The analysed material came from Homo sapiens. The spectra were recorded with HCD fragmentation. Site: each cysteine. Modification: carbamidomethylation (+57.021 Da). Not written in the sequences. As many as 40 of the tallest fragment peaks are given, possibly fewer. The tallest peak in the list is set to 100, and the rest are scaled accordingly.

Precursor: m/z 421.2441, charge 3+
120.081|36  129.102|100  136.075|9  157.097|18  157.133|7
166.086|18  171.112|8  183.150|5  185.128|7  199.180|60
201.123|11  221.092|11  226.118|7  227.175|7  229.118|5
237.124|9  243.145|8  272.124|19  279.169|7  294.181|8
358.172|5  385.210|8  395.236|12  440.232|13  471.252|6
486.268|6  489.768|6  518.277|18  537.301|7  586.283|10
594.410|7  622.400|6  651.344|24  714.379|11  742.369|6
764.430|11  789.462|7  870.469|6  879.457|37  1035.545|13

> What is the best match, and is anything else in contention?
IIGVDINKDKF
Confidence: 0.99
Close rivals: none close

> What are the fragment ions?
166.086	y1
294.181	y2
537.301	y4
651.344	y5
764.430	y6
879.457	y7
440.232	y7^2
489.768	y8^2
1035.545	y9
518.277	y9^2
227.175	b2
199.180	a2
129.102	internal-GV-28
157.097	internal-GV
171.112	internal-IG
201.123	internal-DI-28
229.118	internal-DI
243.145	internal-NK
272.124	internal-GVD
358.172	internal-NKD
385.210	internal-IGVD
486.268	internal-NKDK
120.081	imm F